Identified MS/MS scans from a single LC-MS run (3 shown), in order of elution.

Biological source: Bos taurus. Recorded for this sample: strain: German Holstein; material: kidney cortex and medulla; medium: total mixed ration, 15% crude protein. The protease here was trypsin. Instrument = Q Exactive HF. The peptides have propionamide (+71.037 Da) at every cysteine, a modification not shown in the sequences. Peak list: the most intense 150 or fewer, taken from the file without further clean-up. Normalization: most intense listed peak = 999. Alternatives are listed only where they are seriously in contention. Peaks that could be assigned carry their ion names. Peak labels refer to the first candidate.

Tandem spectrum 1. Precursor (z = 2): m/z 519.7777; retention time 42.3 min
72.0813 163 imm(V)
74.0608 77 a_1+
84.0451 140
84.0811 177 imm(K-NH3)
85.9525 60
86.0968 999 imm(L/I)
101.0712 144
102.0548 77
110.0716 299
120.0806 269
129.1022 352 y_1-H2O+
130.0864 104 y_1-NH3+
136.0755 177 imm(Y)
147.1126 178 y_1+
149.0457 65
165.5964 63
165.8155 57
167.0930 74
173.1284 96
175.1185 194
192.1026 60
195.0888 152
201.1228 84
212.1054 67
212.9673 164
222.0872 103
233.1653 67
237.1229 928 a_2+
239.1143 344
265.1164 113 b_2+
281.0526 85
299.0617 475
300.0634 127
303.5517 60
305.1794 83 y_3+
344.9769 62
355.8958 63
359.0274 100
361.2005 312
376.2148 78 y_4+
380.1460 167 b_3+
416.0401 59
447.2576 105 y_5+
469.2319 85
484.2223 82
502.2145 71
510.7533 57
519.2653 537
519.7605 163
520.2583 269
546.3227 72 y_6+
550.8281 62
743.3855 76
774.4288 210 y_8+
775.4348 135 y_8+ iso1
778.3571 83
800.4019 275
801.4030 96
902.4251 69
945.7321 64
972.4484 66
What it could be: {"TYDLVAAASK": "99%"}
Theoretical neutral mass: 1037.5393 Da
Species: Bos taurus

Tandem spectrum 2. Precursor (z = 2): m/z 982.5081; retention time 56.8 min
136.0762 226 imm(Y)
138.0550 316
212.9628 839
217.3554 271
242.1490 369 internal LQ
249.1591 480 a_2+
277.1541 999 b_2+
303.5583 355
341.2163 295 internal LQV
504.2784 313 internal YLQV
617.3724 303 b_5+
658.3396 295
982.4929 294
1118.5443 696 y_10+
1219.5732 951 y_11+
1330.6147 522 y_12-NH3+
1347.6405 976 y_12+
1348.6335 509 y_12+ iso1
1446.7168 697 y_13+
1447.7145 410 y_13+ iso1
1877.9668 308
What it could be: {"IYLQVQTSELNTQAAER": "90%"}
Theoretical neutral mass: 1963.0011 Da
Species: Bos taurus

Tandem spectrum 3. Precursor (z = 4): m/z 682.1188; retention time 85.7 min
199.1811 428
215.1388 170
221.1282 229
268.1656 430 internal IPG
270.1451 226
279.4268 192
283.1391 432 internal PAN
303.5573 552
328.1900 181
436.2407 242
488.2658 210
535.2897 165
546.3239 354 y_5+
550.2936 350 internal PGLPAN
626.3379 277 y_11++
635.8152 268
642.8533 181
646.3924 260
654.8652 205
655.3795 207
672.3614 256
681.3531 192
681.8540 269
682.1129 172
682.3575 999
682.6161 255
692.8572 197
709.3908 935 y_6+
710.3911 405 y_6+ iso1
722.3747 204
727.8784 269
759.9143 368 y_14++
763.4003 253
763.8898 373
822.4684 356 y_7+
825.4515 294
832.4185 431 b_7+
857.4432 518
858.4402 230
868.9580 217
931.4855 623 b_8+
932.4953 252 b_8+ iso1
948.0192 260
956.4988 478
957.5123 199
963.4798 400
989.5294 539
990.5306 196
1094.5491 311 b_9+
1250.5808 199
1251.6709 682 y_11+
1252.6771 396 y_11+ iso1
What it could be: {"LAQEYVQVYIPGLPANFLYSLQAK": "90%"}
Theoretical neutral mass: 2724.4527 Da
Species: Bos taurus